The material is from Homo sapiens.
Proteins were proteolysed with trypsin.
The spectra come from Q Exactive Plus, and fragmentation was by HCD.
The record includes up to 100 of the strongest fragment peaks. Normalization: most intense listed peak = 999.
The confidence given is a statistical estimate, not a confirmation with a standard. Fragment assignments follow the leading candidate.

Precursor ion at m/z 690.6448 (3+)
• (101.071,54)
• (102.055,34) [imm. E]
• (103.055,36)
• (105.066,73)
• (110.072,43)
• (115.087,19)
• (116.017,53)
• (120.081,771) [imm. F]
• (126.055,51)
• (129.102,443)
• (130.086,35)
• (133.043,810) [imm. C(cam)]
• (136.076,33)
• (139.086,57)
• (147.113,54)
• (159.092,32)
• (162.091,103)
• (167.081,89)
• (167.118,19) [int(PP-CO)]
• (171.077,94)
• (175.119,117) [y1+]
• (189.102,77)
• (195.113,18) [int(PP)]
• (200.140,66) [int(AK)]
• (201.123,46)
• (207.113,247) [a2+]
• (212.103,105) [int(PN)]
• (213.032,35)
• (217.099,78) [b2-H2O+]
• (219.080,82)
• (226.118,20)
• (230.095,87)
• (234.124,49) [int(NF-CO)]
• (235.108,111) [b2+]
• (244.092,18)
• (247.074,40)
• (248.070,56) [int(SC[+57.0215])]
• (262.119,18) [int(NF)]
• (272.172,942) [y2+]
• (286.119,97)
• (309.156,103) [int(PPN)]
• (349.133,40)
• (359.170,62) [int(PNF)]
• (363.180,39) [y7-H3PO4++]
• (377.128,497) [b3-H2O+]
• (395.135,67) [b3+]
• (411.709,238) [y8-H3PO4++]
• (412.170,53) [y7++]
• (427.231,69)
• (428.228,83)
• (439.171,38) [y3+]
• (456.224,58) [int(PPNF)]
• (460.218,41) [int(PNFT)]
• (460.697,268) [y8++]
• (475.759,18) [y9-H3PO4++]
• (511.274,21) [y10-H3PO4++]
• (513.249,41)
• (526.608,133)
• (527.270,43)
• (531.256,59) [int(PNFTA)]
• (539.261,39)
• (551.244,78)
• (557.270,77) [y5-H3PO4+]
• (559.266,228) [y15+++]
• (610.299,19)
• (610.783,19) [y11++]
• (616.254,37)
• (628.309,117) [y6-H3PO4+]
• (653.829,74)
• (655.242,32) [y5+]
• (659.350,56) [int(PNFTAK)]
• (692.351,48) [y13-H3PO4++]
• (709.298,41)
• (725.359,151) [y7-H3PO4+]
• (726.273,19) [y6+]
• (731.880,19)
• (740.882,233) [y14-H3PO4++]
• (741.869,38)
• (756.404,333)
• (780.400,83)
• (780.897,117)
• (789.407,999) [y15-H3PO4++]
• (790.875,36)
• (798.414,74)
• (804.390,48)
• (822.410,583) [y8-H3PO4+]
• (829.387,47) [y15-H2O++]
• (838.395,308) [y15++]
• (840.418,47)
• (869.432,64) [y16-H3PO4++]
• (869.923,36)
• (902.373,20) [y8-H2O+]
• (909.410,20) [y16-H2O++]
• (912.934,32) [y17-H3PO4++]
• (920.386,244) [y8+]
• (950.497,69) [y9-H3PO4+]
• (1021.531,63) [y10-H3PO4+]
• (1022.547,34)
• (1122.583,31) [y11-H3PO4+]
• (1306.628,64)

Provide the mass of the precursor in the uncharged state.
2068.913 Da. Working: subtract the proton mass 1.00728 from the m/z, then multiply by 3.

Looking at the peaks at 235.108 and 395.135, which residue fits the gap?
Delta = 160.027; match: cysteine (C) with carbamidomethylation (residue mass 160.031).

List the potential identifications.
FSC[+57.0215]PPNFTAKPPASES[+79.9663]PR - 98%